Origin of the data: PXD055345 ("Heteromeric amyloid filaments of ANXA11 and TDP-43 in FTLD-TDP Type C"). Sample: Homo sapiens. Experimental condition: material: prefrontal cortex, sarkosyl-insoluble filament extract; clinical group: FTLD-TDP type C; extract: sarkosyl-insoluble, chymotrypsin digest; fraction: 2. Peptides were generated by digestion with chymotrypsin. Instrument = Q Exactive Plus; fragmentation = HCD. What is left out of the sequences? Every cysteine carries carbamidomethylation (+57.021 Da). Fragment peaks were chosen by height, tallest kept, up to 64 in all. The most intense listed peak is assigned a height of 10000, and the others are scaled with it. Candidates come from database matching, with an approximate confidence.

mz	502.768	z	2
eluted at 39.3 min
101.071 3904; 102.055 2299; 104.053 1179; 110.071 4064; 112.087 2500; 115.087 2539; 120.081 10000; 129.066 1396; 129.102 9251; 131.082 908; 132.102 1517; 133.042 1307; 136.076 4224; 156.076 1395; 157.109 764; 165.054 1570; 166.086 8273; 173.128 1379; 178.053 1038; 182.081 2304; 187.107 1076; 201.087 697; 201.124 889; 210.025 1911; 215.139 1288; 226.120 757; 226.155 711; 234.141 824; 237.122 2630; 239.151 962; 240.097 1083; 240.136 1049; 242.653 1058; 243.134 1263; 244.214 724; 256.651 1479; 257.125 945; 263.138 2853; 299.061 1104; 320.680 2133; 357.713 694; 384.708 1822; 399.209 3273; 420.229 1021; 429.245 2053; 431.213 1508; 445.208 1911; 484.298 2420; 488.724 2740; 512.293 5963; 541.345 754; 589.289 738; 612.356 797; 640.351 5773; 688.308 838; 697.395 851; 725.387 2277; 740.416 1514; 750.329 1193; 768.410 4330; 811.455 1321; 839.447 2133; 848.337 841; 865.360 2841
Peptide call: RNQIQQAF
Estimated confidence: confident
Intensity explained: 45%
Residues whose order the peaks leave open: R1-Q3
Explained peaks: imm(Q) 101.071; imm(R-NH3) 112.087; imm(F) 120.081; y1 166.086; y2 237.122; b4++ 256.651; b5++ 320.680; b6++ 384.708; b3 399.209; b7++ 420.229; a4 484.298; b4 512.293; a5 612.356; b5 640.351; a6 740.416; b6 768.410; a7 811.455; b7 839.447